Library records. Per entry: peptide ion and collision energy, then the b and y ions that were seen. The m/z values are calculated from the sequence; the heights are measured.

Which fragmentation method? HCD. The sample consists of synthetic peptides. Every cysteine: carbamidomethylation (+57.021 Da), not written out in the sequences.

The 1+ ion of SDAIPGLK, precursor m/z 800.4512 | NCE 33
147.113 40 y1
203.066 40 b2
260.197 50 y2
274.103 240 b3
317.218 80 y3
387.187 30 b4
414.271 999 y4
527.355 20 y5
541.262 20 b6
598.392 40 y6
654.346 10 b7

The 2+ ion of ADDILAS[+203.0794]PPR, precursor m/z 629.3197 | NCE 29
187.071 110 b2
302.098 679 b3
369.224 440 y3
415.182 400 b4
528.266 90 b5
659.336 370 y4
730.373 639 y5
843.457 999 y6

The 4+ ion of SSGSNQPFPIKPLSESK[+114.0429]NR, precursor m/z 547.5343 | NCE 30
175.071 100 b2
175.119 20 y1
232.093 10 b3
289.162 30 y2
309.670 20 y4(2+)
319.125 30 b4
433.168 40 b5
461.597 80 y11(3+)
522.775 90 y8(2+)
531.300 30 y3
542.970 40 y13(3+)
561.226 220 b6
586.823 310 y9(2+)
618.332 90 y4
643.365 30 y10(2+)
658.279 90 b7
691.891 999 y11(2+)
747.374 30 y5
765.425 120 y12(2+)
813.952 310 y13(2+)
834.406 70 y6
947.490 20 y7
1044.543 460 y8
1172.638 40 y9